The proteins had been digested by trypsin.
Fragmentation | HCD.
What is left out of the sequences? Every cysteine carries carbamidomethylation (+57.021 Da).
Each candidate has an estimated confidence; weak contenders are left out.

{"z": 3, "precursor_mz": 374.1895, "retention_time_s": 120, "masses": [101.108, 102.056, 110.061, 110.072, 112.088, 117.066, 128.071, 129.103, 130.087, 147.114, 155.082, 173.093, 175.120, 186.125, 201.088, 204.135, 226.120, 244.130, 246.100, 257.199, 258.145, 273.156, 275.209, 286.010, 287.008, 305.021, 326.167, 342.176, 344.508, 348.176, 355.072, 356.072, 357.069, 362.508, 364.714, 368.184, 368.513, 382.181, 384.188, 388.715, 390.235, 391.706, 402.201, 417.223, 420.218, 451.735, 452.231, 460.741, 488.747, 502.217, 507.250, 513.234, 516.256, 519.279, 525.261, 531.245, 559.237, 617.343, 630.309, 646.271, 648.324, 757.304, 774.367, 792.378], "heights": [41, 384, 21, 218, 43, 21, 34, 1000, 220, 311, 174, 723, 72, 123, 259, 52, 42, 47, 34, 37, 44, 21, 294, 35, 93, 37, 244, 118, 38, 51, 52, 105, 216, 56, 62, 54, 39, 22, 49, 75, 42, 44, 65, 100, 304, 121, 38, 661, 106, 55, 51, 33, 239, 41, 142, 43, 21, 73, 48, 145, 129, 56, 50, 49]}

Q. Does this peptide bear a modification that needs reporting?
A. Negative.

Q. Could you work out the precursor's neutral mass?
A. A neutral mass of 1119.547 Da follows from (m/z − 1.00728) × 3.

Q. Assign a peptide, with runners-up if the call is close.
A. AESGKEEDKK (0.99)

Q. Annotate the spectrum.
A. 129.10 y1-H2O, 173.09 a2, 460.74 y8²⁺, 102.06 imm(E), 147.11 y1, 275.21 y2, 201.09 b2, 516.26 y9-H2O²⁺, 130.09 y1-NH3, 525.26 y9²⁺, 648.32 y5, 186.13 int(GK), 451.74 y8-H2O²⁺, 417.22 y7²⁺, 388.72 y6²⁺, 402.20 int(ESGK), 502.22 int(KEED), 368.18 p-H2O³⁺, 630.31 y5-H2O, 244.13 int(DK), 258.15 int(KE), 390.24 y3, 519.28 y4, 101.11 imm(K), 368.51 p-NH3³⁺, 452.23 y8-NH3²⁺, 257.20 y2-H2O, 273.16 int(SGK)